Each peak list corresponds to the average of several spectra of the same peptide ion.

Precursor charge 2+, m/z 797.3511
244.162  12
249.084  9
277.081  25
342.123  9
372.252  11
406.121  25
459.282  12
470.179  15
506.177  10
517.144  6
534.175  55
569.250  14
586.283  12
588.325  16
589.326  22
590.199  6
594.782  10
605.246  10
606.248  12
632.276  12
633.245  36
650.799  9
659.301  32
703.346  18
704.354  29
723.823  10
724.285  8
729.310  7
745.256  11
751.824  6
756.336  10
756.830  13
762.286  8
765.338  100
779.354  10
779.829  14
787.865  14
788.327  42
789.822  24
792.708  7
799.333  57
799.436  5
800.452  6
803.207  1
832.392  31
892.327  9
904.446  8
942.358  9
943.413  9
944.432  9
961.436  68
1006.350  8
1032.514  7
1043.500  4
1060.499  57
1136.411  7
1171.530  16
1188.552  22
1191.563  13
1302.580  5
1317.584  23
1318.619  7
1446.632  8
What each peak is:
ion	m/z
y2	244.162
a2	249.084
b2	277.081
b3-CH4SO	342.123
y3	372.252
b3	406.121
y4	459.282
b4-CH4SO	470.179
a4	506.177
b4-NH3	517.144
b4	534.175
b5-CH4SO	569.250
y5	588.325
y10++	594.782
a5	605.246
b5	633.245
y11++	659.301
y6	703.346
y12++	723.823
b12++	724.285
b6-NH3	745.256
b6	762.286
precursor-CH4SO++	765.338
precursor-H2O++	788.327
y7	832.392
b8-CH4SO	942.358
y8-H2O	943.413
y8-H2O 13C	944.432
y8	961.436
b8	1006.350
y9	1060.499
y10-NH3	1171.530
y10	1188.552
y11	1317.584
y12	1446.632
Assignment: M(ox)EEQVEEDESKPK (confidence 99%)
Mods: oxidation on M1
Monoisotopic mass: 1592.6876 Da
Explained intensity: 69%
Bond coverage: 12 of 12
Order taken from the database: none

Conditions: The sample originates from Zea mays. Fragmented by CID.